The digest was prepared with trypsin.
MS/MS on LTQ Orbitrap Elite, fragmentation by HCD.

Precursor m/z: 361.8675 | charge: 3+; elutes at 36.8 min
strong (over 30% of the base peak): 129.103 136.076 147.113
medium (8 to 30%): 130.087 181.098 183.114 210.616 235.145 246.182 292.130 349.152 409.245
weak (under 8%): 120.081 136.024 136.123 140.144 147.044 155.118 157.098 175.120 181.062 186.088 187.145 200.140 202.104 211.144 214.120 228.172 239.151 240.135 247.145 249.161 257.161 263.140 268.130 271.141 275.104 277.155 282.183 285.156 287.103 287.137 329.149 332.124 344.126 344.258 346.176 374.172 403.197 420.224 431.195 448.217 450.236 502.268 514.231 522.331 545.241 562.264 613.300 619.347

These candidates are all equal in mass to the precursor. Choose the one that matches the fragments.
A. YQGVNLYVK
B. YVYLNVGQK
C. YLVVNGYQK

A, sequence YQGVNLYVK. Matched fragment ions of the b and y series: 8 for A, 2 for B and 2 for C.

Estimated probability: 0.99
Marked peaks:
y1-H2O 129.103
y1-NH3 130.087
Y immonium 136.076
y1 147.113
internal GV 157.098
internal QG 186.088
internal VN 214.120
y2-H2O 228.172
internal YV-CO 235.145
y2 246.182
internal LY-CO 249.161
internal YV 263.140
internal GVN 271.141
b2-NH3 275.104
internal LY 277.155
internal QGV 285.156
b2 292.130
b3-NH3 332.124
b3 349.152
y3 409.245
a4 420.224
b4-NH3 431.195
b4 448.217
y4 522.331
b5-NH3 545.241
b5 562.264
y5-NH3 619.347